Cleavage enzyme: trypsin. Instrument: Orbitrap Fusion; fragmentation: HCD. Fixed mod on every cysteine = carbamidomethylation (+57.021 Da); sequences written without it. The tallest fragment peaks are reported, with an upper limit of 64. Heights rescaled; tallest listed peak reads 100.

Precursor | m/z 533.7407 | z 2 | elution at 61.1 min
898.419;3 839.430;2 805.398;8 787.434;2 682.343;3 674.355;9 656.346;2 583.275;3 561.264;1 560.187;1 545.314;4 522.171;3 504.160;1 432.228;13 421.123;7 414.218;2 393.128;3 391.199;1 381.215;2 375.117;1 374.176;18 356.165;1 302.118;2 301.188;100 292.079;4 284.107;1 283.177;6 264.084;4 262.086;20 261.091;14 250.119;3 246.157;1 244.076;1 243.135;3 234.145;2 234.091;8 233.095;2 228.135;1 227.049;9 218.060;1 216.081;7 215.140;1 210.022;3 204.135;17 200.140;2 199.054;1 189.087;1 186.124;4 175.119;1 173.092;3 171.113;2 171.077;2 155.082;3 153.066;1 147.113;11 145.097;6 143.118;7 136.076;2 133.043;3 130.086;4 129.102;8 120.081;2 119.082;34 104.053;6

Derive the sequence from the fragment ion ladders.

The precursor at m/z 533.7407, charge 2+, has a neutral mass of 1065.467 Da.

From the C-terminus, the y series, with water plus one proton (19.018) as its origin:
y1 147.113: +128.095 = K
y2 204.135: +57.022 = G
y3 301.188: +97.053 = P
y4 432.228: +131.040 = M
y5 545.314: +113.086 = L/I
y6 674.355: +129.041 = E
y7 805.398: +131.043 = M
From the final y ion to the full peptide (MH+): 261.08 = possibly C(+57.02) + T, or M(+15.99) + N (order not shown)

b series (read from the N-terminus; start 1.007, a proton):
b2 262.086: +261.079 = possibly C(+57.02) + T, or M(+15.99) + N (order not shown)
b3 393.128: +131.042 = M
b4 522.171: +129.043 = E

These singly charged ions give only part of the sequence: [gap 261.079]MELMPGK. I and L are not distinguished.

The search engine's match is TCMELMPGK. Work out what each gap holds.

- TC(cam): calculated 261.078, observed 261.079
The whole peptide comes to 1065.466 Da, against 1065.467 measured.

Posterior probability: 99%
Fragment ions: 147.113 = y1 | 204.135 = y2 | 301.188 = y3 | 432.228 = y4 | 545.314 = y5 | 674.355 = y6 | 805.398 = y7 | 262.086 = b2 | 393.128 = b3 | 522.171 = b4 | 129.102 = y1-18 | 130.086 = y1-17 | 186.124 = y2-18 | 283.177 = y3-18 | 414.218 = y4-18 | 656.346 = y6-18 | 244.076 = b2-18 | 375.117 = b3-18 | 504.160 = b4-18 | 234.091 = a2 | 155.082 = internal PG | 215.140 = internal EL-28 | 233.095 = internal ME-28 | 243.135 = internal EL | 261.091 = internal ME | 264.084 = internal CM-28 | 292.079 = internal CM | 356.165 = internal MEL-18 | 374.176 = internal MEL | 421.123 = internal CME | 104.053 = imm M | 133.043 = imm C(cam)